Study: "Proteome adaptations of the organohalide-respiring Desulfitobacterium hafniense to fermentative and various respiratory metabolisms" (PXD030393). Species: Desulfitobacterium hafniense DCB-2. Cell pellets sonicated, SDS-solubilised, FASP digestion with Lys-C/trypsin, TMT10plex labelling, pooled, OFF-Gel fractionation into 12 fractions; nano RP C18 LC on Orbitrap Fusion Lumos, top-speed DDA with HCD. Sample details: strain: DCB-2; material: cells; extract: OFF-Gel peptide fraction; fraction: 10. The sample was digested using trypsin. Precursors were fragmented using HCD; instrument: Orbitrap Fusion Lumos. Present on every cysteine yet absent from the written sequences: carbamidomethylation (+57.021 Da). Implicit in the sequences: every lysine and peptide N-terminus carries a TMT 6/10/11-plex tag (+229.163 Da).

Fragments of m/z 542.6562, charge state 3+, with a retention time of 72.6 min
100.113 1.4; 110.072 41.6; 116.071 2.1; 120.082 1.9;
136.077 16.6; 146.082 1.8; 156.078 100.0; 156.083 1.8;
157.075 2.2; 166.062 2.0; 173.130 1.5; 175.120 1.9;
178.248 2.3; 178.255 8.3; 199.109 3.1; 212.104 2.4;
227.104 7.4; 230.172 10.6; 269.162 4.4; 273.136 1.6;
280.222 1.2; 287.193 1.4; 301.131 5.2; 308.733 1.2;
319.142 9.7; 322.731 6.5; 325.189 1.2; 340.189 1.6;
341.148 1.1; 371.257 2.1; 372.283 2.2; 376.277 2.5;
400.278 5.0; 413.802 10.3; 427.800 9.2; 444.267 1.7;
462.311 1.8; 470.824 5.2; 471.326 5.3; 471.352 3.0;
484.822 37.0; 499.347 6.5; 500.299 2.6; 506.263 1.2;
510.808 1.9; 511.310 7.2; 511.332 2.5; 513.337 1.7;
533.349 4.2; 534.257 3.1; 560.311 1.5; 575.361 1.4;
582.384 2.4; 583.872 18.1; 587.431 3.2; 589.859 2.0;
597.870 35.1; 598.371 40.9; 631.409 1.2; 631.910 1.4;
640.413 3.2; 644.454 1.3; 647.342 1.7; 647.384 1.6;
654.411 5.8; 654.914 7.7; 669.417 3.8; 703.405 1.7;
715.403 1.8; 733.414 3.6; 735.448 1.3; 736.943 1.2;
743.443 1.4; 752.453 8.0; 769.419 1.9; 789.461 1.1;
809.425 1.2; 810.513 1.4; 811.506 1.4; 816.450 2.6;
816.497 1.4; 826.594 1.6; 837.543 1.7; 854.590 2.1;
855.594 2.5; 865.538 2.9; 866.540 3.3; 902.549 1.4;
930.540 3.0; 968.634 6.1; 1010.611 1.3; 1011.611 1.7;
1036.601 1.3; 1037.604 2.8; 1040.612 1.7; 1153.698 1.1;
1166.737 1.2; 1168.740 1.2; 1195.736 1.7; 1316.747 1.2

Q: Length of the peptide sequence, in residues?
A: Its length is 10 residues.

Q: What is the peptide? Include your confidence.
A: KGPINPELYH
Certainty: 99%

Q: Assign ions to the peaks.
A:
  156.08 y1
  319.14 y2
  587.43 b1
  644.45 b2
  322.73 b2++
  371.26 b3++
  854.59 b4
  427.80 b4++
  968.63 b5
  484.82 b5++
  533.35 b6++
  597.87 b7++
  654.41 b8++
  301.13 y2-H2O
  826.59 a4
  199.11 PE-CO internal
  212.10 NP internal
  227.10 PE internal
  325.19 PIN internal
  340.19 PEL internal
  341.15 NPE internal
  110.07 Imm-H
  136.08 Imm-Y
  230.17 whole tag
  598.37 b7++ iso1
  654.91 b8++ iso1

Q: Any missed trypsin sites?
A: Yes, 1; the enzyme did not cut after K1.

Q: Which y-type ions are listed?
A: y1 and y2.